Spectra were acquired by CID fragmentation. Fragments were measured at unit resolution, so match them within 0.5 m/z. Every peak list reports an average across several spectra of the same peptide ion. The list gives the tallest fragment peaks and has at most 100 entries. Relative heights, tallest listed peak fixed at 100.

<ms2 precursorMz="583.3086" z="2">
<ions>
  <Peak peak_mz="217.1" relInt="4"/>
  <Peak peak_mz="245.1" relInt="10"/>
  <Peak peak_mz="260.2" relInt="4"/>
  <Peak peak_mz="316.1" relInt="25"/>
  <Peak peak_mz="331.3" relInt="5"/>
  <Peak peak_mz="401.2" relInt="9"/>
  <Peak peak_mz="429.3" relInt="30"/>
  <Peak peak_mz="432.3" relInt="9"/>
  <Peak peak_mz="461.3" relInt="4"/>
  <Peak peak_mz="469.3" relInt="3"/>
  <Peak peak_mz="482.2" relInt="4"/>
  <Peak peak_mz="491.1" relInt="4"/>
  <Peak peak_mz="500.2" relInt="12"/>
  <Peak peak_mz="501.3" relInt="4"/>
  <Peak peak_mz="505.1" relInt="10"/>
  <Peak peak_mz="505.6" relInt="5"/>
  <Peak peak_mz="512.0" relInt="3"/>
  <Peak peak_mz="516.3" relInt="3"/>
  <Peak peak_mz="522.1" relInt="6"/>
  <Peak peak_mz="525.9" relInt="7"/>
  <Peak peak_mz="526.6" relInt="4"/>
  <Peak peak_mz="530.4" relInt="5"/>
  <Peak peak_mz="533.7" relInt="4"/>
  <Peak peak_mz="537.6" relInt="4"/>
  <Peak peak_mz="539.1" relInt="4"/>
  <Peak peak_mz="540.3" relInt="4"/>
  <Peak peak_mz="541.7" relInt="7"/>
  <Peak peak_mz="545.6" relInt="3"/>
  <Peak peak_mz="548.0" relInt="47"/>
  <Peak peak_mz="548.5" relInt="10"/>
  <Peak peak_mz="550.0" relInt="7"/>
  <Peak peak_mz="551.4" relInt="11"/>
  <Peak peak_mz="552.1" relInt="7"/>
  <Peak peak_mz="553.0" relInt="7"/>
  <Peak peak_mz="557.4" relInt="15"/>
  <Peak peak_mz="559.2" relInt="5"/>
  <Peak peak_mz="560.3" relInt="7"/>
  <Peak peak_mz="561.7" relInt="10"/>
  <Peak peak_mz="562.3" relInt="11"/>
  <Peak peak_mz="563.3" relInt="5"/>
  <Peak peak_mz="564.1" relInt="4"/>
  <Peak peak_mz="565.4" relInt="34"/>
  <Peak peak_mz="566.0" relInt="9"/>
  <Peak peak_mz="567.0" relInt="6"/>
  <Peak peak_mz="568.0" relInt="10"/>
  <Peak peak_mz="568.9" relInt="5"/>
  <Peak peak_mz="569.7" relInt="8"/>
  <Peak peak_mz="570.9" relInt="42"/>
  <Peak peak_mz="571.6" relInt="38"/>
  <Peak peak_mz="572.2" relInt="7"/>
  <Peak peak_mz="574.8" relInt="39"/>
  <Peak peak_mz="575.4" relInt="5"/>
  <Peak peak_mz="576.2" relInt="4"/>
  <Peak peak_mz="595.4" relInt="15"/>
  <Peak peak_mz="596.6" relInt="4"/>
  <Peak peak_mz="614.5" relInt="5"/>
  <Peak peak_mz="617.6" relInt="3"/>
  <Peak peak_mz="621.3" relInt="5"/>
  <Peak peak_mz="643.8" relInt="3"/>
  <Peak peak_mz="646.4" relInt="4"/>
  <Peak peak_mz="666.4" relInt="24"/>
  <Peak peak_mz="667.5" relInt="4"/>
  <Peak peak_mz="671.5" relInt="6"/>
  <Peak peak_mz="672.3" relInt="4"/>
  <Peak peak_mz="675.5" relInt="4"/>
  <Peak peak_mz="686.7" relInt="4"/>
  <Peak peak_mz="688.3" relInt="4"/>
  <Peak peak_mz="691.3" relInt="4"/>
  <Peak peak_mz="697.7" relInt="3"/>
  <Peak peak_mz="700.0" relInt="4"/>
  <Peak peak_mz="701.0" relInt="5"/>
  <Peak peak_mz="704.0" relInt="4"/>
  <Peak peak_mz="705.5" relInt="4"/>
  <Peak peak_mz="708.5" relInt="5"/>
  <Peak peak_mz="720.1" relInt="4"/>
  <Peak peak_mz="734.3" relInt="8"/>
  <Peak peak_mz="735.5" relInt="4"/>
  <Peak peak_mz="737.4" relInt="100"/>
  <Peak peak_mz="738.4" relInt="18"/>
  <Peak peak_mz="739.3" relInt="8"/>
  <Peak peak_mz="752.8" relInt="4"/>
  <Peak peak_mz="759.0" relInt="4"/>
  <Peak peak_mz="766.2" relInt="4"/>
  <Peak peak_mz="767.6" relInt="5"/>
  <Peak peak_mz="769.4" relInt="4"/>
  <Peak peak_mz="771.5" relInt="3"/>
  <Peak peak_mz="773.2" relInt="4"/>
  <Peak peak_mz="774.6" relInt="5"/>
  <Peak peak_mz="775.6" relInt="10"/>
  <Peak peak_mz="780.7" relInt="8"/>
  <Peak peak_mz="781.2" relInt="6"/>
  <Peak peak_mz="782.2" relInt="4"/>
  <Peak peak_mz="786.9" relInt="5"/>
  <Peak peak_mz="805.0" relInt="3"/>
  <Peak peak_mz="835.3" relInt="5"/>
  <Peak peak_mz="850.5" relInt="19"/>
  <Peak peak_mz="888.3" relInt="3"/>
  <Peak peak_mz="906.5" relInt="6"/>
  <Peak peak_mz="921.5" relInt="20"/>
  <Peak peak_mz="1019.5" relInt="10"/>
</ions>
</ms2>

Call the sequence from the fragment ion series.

Precursor: m/z 583.3086; charge: 2+; neutral mass: 1164.603 Da.

Starting from water plus a proton (19.018), the y series reads from the C-terminus:
y2 260.2: +241.2 = tentatively K/Q + L/I, order unknown
y3 331.3: +71.1 = A
y4 432.3: +101.0 = T
y5 595.4: +163.1 = Y
y6 666.4: +71.0 = A
y7 737.4: +71.0 = A
y8 850.5: +113.1 = L/I
y9 921.5: +71.0 = A
From the last y ion to the whole peptide (MH+): 244.1 = tentatively D + E, or F + P, or L/I + M, or M(+15.99) + P, order unknown

The b series goes from the N-terminus, and its starting value is a proton (1.007):
b2 245.1: +244.1 = tentatively D + E, or F + P, or L/I + M, or M(+15.99) + P, order unknown
b3 316.1: +71.0 = A
b4 429.3: +113.2 = L/I
b5 500.2: +70.9 = A
b? 734.3: +234.1 = unidentified residues
b? 835.3: +101.0 = T
b? 906.5: +71.2 = A
b? 1019.5: +113.0 = L/I
(MH+ - H2O) less the final b ion: 128.1 = K/Q

These singly charged ions give only part of the sequence: {244.1}ALAAYTAL(K/Q). Leu and Ile weigh the same, so both are written L.

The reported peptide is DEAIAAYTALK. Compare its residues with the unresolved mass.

244.1: DE, 244.070 by calculation
Calculated mass 1164.603 Da; observed 1164.603 Da.

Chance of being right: 0.99
Peak annotations: 217.1: a2 | 245.1: b2 | 260.2: y2 | 316.1: b3 | 331.3: y3 | 401.2: a4 | 429.3: b4 | 432.3: y4 | 482.2: b5-H2O | 500.2: b5 | 501.3: b5 iso1 | 595.4: y5 | 596.6: y5 iso1 | 666.4: y6 | 667.5: y6 iso1 | 734.3: b7 | 737.4: y7 | 738.4: y7 iso1 | 835.3: b8 | 850.5: y8 | 906.5: b9 | 921.5: y9 | 1019.5: b10